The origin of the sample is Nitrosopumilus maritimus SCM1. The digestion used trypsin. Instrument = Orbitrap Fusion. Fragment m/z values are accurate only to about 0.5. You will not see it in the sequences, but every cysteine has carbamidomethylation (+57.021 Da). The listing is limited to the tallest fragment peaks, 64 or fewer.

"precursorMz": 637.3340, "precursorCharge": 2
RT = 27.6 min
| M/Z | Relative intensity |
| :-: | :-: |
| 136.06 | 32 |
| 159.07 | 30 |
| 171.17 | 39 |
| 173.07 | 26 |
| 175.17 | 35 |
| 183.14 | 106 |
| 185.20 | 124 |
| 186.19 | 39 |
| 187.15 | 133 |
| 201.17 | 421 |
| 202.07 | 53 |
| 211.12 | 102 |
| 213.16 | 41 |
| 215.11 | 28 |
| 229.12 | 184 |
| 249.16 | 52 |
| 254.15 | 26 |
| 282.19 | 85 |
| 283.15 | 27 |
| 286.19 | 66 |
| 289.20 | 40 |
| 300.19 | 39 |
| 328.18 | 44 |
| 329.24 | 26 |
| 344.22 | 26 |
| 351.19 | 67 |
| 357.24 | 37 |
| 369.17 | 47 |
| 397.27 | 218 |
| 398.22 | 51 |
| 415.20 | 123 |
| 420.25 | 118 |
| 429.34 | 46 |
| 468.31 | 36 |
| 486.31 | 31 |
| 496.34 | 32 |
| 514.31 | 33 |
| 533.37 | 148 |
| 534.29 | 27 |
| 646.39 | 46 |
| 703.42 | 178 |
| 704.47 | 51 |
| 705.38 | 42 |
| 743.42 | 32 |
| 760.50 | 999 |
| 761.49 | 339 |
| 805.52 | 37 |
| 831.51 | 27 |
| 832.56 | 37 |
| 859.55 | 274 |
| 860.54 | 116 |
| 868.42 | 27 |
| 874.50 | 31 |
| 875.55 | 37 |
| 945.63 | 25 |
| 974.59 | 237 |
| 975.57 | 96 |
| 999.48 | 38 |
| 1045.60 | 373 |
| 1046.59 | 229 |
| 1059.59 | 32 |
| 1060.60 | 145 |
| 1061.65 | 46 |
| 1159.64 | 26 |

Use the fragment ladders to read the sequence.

With m/z 637.3340 and charge 2+, the precursor has a neutral mass of 1272.653 Da.

y series, C-terminal residue first, counted from water plus a proton (19.018):
y1 175.17: +156.15 = R
y2 289.20: +114.03 = N
y3 420.25: +131.05 = M
y4 533.37: +113.12 = L/I
y5 646.39: +113.02 = L/I
y6 703.42: +57.03 = G
y7 760.50: +57.08 = G
y8 859.55: +99.05 = V
y9 974.59: +115.04 = D
y10 1045.60: +71.01 = A
End of the y ladder to MH+: 228.06 = maybe D + L/I, or E + V, or M + P, or N + N; order not shown

b ions: N-terminus first, starting mass one proton (1.007):
b2 229.12: +228.11 = maybe D + L/I, or E + V, or M + P, or N + N; order not shown
b3 300.19: +71.07 = A
b4 415.20: +115.01 = D
b5 514.31: +99.11 = V

So far the sequence reads [gap 228.11]ADVGGLLMNR, with masses in place of the unread parts. Mass does not tell L from I, so L stands for either.

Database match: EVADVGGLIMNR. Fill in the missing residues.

228.11: EV, 228.111 by calculation
Its calculated mass is 1272.650 Da, and the precursor gives 1272.653.

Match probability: 99%
Labelled peaks: 760.50 (y7), 201.17 (a2), 1045.60 (y10), 761.49 (y7 iso1), 859.55 (y8), 974.59 (y9), 1046.59 (y10 iso1), 397.27 (b4-18), 229.12 (b2), 703.42 (y6), 533.37 (y4), 415.20 (b4), 420.25 (y3), 860.54 (y8 iso1), 211.12 (b2-18), 975.57 (y9 iso1), 282.19 (b3-18), 704.47 (y6 iso1), 646.39 (y5), 289.20 (y2), 300.19 (b3), 175.17 (y1), 514.31 (b5), 496.34 (b5-18), 743.42 (y7-17), 486.31 (a5), 534.29 (y4 iso1)